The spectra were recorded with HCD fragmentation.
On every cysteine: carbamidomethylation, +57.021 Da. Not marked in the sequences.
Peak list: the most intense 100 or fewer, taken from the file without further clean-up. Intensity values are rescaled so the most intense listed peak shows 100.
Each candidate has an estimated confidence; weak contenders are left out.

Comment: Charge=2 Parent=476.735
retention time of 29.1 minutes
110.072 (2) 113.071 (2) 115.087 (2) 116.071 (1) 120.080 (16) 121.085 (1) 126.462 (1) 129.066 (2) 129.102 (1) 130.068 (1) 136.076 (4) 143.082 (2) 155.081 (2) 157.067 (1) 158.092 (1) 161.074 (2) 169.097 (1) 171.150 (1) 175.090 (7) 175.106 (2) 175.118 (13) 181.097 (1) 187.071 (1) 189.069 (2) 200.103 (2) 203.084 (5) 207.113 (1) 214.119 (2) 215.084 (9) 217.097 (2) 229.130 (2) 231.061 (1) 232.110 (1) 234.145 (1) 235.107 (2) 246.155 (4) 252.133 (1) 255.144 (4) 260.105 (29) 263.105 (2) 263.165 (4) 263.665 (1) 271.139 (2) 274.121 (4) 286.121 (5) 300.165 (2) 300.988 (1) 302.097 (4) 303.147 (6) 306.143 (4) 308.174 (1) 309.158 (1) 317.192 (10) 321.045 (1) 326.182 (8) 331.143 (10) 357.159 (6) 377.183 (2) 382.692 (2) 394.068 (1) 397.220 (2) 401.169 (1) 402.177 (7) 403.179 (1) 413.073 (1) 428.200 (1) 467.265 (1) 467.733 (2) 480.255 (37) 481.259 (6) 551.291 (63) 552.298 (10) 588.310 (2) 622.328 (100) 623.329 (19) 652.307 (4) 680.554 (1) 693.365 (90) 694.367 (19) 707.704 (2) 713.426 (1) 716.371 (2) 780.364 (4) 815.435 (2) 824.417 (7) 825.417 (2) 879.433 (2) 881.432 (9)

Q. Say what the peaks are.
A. 175.118 y1 +R; 246.155 y2 +A; 317.192 y3 +A; 480.255 y4 +Y; 551.291 y5 +A; 622.328 y6 +A; 693.365 y7 +A; 881.432 y9 +GM; 129.066 b2 +AG; 260.105 b3 +M; 331.143 b4 +A; 402.177 b5 +A; 158.092 y1-NH3; 229.130 y2-NH3; 300.165 y3-NH3; 232.110 a3; 303.147 a4; 467.733 precursor-H2O++; 115.087 int. AA-CO; 143.082 int. AA; 161.074 int. GM-CO; 175.090 int. MA-CO; 189.069 int. GM; 203.084 int. MA; 207.113 int. AY-CO; 214.119 int. AAA; 235.107 int. AY; 274.121 int. MAA; 306.143 int. AAY; 377.183 int. AAAY; 136.076 imm Y; 403.179 b5 isotope; 481.259 y4 isotope; 552.298 y5 isotope; 623.329 y6 isotope; 694.367 y7 isotope

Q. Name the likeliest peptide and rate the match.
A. AGMAAAYAAR (prob. 0.99)

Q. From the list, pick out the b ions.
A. b2, b3, b4 and b5.

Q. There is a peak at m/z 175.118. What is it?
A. At m/z 175.118: y1, corresponding to the last residue (R), charge 1+.